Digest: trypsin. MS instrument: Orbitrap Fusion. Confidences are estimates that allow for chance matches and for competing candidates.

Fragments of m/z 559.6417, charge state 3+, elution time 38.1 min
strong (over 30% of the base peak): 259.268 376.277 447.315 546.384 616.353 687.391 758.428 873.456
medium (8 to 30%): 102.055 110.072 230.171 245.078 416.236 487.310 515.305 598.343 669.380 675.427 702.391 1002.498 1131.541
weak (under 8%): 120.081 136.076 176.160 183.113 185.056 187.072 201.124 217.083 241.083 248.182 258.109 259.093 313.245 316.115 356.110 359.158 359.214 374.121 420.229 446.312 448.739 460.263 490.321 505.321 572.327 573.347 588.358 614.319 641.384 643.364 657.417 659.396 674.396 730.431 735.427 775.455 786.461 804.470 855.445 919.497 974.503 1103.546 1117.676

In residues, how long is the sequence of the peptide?
It contains 12 residues.

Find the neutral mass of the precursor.
Taking the proton mass 1.00728 off the m/z and then multiplying by 3 gives 1675.903 Da.

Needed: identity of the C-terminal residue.
Lysine, K.

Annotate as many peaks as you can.
376.28  y1
447.32  y2
546.38  y3
675.43  y4
804.47  y5
919.50  y6
359.21  b1
416.24  b2
515.31  b3
616.35  b4
687.39  b5
758.43  b6
873.46  b7
1002.50  b8
1131.54  b9
657.42  y4-H2O
786.46  y5-H2O
598.34  b4-H2O
669.38  b5-H2O
855.45  b7-H2O
487.31  a3
588.36  a4
659.40  a5
730.43  a6
974.50  a8
1103.55  a9
183.11  internal VT-H2O
187.07  internal AD
201.12  internal VT
217.08  internal DE-CO
241.08  internal EE-H2O
245.08  internal DE
258.11  internal AAD
259.09  internal EE
316.12  internal ADE
356.11  internal DEE-H2O
359.16  internal TAAD
374.12  internal DEE
102.06  imm. E
230.17  intact tag

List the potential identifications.
(+229.16)-EGVTAADEEVAK(+229.16)
How sure: confident, 99%

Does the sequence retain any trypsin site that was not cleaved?
None.

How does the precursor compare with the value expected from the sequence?
The m/z calculates to 559.6418, so the error is -0.1 ppm.

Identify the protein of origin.
GTPase Der (der, P50743), residues 94 to 105.